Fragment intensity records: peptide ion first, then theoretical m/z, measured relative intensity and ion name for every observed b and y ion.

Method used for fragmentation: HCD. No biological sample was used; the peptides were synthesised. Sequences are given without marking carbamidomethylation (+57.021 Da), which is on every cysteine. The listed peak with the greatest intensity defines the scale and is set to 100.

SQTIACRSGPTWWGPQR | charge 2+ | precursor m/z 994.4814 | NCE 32
175.119 : 100 = y1
216.098 : 70 = b2
317.146 : 77 = b3
400.230 : 32 = y3
457.252 : 73 = y4
643.331 : 40 = y5
829.410 : 31 = y6
1171.564 : 82 = y10

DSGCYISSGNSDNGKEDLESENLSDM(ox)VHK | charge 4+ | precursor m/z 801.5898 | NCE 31
147.113 : 16 = y1
203.066 : 35 = b2
260.088 : 6 = b3
284.172 : 29 = y2
366.671 : 4 = y6^2+
383.240 : 7 = y3
420.118 : 47 = b4
423.213 : 9 = y7^2+
480.234 : 11 = y8^2+
530.276 : 18 = y4
544.756 : 6 = y9^2+
583.182 : 27 = b5
588.272 : 19 = y10^2+
645.302 : 19 = y5
652.793 : 4 = y11^2+
654.302 : 3 = y17^3+
696.266 : 16 = b6
709.335 : 7 = y12^2+
732.334 : 100 = y6
759.669 : 3 = y20^3+
778.677 : 7 = y21^3+
807.687 : 14 = y22^3+
831.370 : 19 = y14^2+
836.698 : 29 = y23^3+
845.419 : 27 = y7
874.393 : 14 = y24^3+
923.928 : 5 = y16^2+
928.747 : 4 = y25^3+
959.461 : 32 = y8
980.949 : 9 = y17^2+
1038.463 : 7 = y18^2+
1081.979 : 10 = y19^2+
1088.504 : 11 = y9
1139.000 : 5 = y20^2+
1167.511 : 7 = y21^2+
1175.536 : 22 = y10
1211.027 : 10 = y22^2+
1254.543 : 21 = y23^2+
1304.579 : 7 = y11

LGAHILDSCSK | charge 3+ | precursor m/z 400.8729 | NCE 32
147.113 : 18 = y1
171.113 : 6 = b2
190.108 : 2 = b4^2+
234.145 : 33 = y2
242.150 : 1 = b3
246.650 : 1 = b5^2+
360.706 : 1 = b7^2+
379.209 : 50 = b4
394.175 : 22 = y3
480.234 : 50 = y8^2+
481.208 : 65 = y4
492.293 : 16 = b5
515.753 : 4 = y9^2+
527.753 : 3 = b10^2+
544.264 : 23 = y10^2+
596.234 : 53 = y5
709.319 : 100 = y6
822.403 : 56 = y7
959.461 : 3 = y8

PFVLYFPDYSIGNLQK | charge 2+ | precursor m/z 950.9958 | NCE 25
147.113 : 6 = y1
245.128 : 52 = b2
344.197 : 77 = b3
457.281 : 43 = b4
559.320 : 11 = y5
620.344 : 42 = b5
759.436 : 7 = y7
767.413 : 43 = b6
922.499 : 10 = y8
1037.526 : 6 = y9
1134.579 : 100 = y10
1281.647 : 55 = y11
1444.711 : 38 = y12
1557.795 : 17 = y13

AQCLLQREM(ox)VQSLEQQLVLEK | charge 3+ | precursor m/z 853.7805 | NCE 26
147.113 : 30 = y1
200.103 : 69 = b2
276.155 : 23 = y2
360.134 : 45 = b3
389.239 : 52 = y3
473.218 : 14 = b4
488.308 : 46 = y4
573.773 : 23 = b9^2+
601.392 : 17 = y5
623.308 : 33 = b10^2+
687.337 : 24 = b11^2+
729.451 : 11 = y6
730.853 : 15 = b12^2+
845.440 : 28 = y14^2+
851.916 : 16 = b14^2+
857.509 : 30 = y7
870.461 : 14 = b7
923.491 : 49 = y15^2+
986.552 : 55 = y8
987.520 : 51 = y16^2+
999.504 : 28 = b8
1036.517 : 13 = b17^2+
1044.062 : 65 = y17^2+
1086.051 : 52 = b18^2+
1099.636 : 23 = y9
1100.604 : 48 = y18^2+
1146.539 : 18 = b9
1180.619 : 100 = y19^2+
1186.668 : 54 = y10
1245.608 : 25 = b10
1314.726 : 17 = y11

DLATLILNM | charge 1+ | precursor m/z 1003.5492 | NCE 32
229.118 : 59 = b2
264.101 : 26 = y2
300.155 : 69 = b3
401.203 : 92 = b4
514.287 : 100 = b5
627.371 : 44 = b6